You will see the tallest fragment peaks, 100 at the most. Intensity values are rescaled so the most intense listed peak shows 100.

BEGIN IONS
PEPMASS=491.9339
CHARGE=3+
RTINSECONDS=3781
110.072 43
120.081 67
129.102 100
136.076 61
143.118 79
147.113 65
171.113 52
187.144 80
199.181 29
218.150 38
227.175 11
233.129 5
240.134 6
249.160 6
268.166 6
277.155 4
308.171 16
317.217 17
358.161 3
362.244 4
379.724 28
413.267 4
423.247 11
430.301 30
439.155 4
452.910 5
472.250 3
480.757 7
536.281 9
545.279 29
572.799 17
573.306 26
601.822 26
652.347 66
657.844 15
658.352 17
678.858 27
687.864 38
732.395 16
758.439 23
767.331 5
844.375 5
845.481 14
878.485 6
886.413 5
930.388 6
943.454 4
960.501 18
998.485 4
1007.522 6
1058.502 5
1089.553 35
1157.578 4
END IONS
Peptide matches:
1) VATLEDLSRENVK - 0.99
Modified residues: none
Monoisotopic mass: 1472.7835 Da
Error: -2.4 ppm
Bonds covered: 8 of 12
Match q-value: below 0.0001
Protein match: NADH dehydrogenase [ubiquinone] 1 alpha subcomplex subunit 2 (ndua-2, Q9XWG2)
Species: Caenorhabditis elegans
Observed mass: 1472.780 Da
Residues whose order the peaks leave open: S8-V12
Peak assignments: 147.113 = y1, 732.395 = y6, 845.481 = y7, 423.247 = y7^2+, 960.501 = y8, 480.757 = y8^2+, 1089.553 = y9, 545.279 = y9^2+, 601.822 = y10^2+, 652.347 = y11^2+, 687.864 = y12^2+, 171.113 = b2, 129.102 = y1-H2O, 472.250 = y8-NH3^2+, 536.281 = y9-H2O^2+, 678.858 = y12-H2O^2+, 143.118 = a2, 358.161 = internal-LED

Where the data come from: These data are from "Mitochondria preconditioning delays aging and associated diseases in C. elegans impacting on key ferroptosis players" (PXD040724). Sample species: Caenorhabditis elegans. Recorded for this sample: material: whole worms; extract: tryptic digest of worm lysate. The sample was digested using trypsin. The instrument was Q Exactive.